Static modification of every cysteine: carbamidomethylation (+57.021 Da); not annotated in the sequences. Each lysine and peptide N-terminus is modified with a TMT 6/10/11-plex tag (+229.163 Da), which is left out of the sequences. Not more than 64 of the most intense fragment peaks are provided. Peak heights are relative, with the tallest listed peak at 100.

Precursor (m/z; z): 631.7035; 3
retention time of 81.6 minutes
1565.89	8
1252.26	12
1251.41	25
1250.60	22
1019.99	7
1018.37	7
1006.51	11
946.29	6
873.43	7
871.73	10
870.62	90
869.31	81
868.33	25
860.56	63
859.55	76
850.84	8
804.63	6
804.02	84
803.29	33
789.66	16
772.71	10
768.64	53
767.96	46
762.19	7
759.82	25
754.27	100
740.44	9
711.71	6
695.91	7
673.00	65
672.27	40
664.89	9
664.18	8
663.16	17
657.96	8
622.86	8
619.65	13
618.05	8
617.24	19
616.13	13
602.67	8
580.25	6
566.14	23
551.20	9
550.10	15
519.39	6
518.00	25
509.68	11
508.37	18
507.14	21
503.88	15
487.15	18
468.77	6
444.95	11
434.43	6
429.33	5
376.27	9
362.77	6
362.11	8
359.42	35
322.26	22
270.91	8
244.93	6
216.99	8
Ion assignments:
550.10: y4
762.19: y6
859.55: y7
1006.51: y8
503.88: y8^2+
1250.60: y10
767.96: y12^2+
487.15: b2
322.26: b3^2+
740.44: b4
518.00: b6^2+
566.14: b7^2+
616.13: b8^2+
672.27: b9^2+
754.27: b10^2+
803.29: b11^2+
869.31: b5-18
850.84: b12-18^2+
663.16: y5 or b9-18^2+
Top candidate: EQRPFFPVLYVIR
Reliability: very high, 99%
Calculated monoisotopic mass: 1892.0875 Da | Mass error: +0.6 ppm | Matched intensity: 42% | From protein: Protein transport protein Sec24A (Sec24a, Q3U2P1) | Residues whose order the peaks leave open: I12-R13

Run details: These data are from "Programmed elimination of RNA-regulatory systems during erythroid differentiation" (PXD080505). Organisms in this study: Homo sapiens and Mus musculus. The study asks how the CTLH (GID) ubiquitin ligase complex, directed by YPEL5, eliminates RNA-regulatory proteins during late erythropoiesis. These runs are the 12 basic reversed-phase fractions of one TMT-multiplexed proteomics experiment on sorted blood reticulocytes, apparently comparing mice deficient in UBE2H or MAEA (CTLH pathway components) with controls. Recorded for this sample: material: sorted blood reticulocytes; method: TMT multiplexed, SPS-MS3 with FAIMS; fraction: BPRP fraction 05. The digestion used trypsin. The experiment used CID for fragmentation. Fragments were measured at unit resolution, so match them within 0.5 m/z.